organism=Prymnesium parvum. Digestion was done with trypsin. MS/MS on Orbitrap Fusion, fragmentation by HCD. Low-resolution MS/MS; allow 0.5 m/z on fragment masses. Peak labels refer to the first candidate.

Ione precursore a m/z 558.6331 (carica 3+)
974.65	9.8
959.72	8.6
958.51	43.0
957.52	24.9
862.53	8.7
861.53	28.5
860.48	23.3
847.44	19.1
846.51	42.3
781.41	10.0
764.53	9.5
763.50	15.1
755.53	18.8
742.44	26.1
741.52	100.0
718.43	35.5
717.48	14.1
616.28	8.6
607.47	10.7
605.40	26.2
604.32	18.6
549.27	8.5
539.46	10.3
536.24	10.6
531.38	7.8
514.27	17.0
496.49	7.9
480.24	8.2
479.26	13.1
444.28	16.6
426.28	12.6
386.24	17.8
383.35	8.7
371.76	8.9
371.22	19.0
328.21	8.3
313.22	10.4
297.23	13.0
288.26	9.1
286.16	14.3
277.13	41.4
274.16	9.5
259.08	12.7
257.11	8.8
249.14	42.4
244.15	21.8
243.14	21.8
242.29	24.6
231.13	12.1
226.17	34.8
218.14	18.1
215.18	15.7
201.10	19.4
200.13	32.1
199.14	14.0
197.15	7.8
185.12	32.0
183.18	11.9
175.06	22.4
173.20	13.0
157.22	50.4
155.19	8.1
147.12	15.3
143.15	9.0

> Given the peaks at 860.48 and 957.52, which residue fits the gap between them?
Gap 97.04: proline (P), residue mass 97.05.

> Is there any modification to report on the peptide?
Yes, the peptide has carbamidomethylation on C6.

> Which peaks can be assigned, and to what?
y1 +K at 147.12, y2 +A at 218.14, y5 +EIF at 607.47, y7 +GV at 763.50, y8 +P at 860.48, y9 +P at 957.52, y9²⁺ at 479.26, y11²⁺ +LC[Carbamidomethyl] at 616.28, b4 at 444.28, b6 +LC[Carbamidomethyl] at 717.48, y2-H2O at 200.13, b4-H2O at 426.28, a2 at 173.20, b2-H2O or y3²⁺ at 183.18

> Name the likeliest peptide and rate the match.
- ISDKLC[Carbamidomethyl]PPGVEIFAK | 0.99

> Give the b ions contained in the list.
b4 and b6.

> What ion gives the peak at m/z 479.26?
The peak at m/z 479.26 belongs to y9²⁺, i.e. the last 9 residues (PPGVEIFAK), charge 2+.

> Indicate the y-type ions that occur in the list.
y1, y2, y5, y7, y8, y9 and y11.

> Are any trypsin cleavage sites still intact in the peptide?
Number missed: 1, directly after K4.